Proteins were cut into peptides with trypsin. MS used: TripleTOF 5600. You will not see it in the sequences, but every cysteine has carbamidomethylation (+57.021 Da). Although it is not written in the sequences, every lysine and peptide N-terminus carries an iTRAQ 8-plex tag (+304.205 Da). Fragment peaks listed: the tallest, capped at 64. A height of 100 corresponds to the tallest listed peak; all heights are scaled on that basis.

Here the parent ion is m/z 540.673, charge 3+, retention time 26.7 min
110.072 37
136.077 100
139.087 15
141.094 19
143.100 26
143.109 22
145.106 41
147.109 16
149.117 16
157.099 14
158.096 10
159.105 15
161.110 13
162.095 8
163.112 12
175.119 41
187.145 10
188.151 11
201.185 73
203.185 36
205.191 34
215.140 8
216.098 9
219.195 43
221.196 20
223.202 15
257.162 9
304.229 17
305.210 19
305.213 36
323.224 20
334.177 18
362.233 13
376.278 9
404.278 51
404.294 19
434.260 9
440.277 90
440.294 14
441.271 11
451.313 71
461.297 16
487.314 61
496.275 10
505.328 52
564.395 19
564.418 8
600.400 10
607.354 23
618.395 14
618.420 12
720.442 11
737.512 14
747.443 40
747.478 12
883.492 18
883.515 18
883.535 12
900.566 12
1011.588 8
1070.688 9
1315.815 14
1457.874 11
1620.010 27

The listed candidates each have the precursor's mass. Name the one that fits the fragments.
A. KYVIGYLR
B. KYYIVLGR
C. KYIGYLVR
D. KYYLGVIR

Selected: C, KYIGYLVR. How many b and y ions does each candidate match? 5 for A, 5 for B, 7 for C and 5 for D.

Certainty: very strong, 99%
Explained peaks: 175.12 (y1 +R) | 607.35 (y5) | 720.44 (y6 +I) | 883.52 (y7 +Y) | 737.51 (b1 +K) | 900.57 (b2 +Y) | 1070.69 (b4 +IG) | 257.16 (y2-NH3) | 883.54 (b2-NH3) | 1620.01 (prec) | 136.08 (immonium Y) | 305.21 (whole tag)